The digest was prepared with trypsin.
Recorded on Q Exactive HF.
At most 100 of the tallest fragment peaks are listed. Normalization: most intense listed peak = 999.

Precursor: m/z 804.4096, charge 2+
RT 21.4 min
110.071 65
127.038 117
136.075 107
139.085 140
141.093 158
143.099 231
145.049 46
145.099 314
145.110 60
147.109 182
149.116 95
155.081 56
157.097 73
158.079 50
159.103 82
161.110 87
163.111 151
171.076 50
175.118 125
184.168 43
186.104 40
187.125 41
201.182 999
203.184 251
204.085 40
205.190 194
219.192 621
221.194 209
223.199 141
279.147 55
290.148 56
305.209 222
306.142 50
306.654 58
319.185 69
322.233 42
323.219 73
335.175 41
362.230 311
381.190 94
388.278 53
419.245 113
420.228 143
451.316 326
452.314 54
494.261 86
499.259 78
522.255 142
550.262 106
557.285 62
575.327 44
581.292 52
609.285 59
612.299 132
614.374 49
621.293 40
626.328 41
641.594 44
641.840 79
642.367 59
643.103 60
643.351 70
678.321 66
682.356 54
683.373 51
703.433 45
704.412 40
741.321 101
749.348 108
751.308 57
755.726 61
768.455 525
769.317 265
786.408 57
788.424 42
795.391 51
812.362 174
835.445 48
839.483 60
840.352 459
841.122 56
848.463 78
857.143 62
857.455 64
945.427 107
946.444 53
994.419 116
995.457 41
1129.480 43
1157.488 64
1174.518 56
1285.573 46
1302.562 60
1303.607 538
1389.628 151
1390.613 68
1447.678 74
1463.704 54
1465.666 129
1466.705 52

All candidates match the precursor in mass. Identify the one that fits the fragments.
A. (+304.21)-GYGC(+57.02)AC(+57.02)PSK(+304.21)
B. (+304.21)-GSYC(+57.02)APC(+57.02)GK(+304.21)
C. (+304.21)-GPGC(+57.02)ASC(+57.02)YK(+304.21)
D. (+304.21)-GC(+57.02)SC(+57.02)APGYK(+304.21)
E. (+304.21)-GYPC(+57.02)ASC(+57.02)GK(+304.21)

Answer: D

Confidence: 99%
Ions assigned: 451.316: y1+ | 614.374: y2+ | 768.455: y4+ | 839.483: y5+ | 362.230: b1+ | 522.255: b2+ | 609.285: b3+ | 769.317: b4+ | 840.352: b5+ | 994.419: b7+ | 1157.488: b8+ | 751.308: b4-H2O+ | 494.261: a2+ | 581.292: a3+ | 741.321: a4+ | 812.362: a5+ | 795.391: precursor-H2O++ | 136.075: imm. Y | 305.209: intact tag